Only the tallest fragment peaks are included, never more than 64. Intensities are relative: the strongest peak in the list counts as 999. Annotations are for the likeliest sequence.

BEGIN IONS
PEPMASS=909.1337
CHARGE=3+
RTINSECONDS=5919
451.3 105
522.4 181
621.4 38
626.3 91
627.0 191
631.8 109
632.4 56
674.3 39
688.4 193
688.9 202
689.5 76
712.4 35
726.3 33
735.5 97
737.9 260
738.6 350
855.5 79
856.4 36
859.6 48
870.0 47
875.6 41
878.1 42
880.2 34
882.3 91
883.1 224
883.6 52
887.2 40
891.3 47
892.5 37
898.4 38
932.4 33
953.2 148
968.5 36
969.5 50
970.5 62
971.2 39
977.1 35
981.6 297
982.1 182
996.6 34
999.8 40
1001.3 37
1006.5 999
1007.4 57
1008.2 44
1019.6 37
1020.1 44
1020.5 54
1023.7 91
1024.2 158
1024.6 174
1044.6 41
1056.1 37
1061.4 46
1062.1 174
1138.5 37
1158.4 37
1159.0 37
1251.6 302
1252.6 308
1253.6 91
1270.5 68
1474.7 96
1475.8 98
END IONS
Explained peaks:
451.3 → y1
626.3 → y7++
631.8 → b7++
688.4 → b8++
726.3 → y3
737.9 → b9++
855.5 → y4
856.4 → y4 iso1
968.5 → y5
1251.6 → y7
1474.7 → b9
1475.8 → b9 iso1
Rank 1: (+304.21)-YQWHVEDLVPWIEDC(+57.02)K(+304.21) (prob. 90%)
Modifications: a TMTpro tag on the N-terminus, carbamidomethylation on C15 and a TMTpro tag on K16
Monoisotopic mass: 2724.3867 Da
Matched intensity: 21%
Bond coverage: 7 of 15
From protein: Microtubule-actin cross-linking factor 1, isoforms 1/2/3/4/5 (MACF1, Q9UPN3)
Location: 4913-4928
Observed mass: 2724.379 Da
Order taken from the database: Y1-D7, P10-W11, D14-C15

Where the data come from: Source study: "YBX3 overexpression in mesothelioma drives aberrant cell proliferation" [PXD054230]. Sample: Homo sapiens. Conditions of this sample: material: cultured cells; mixed conditions: mesothelioma patient-derived cell lines 7T, 8T, 13T and healthy primary control cells. The enzyme used for digestion was trypsin. Spectra from Orbitrap Fusion Lumos, fragmentation method CID. Low-resolution MS/MS; allow 0.5 m/z on fragment masses.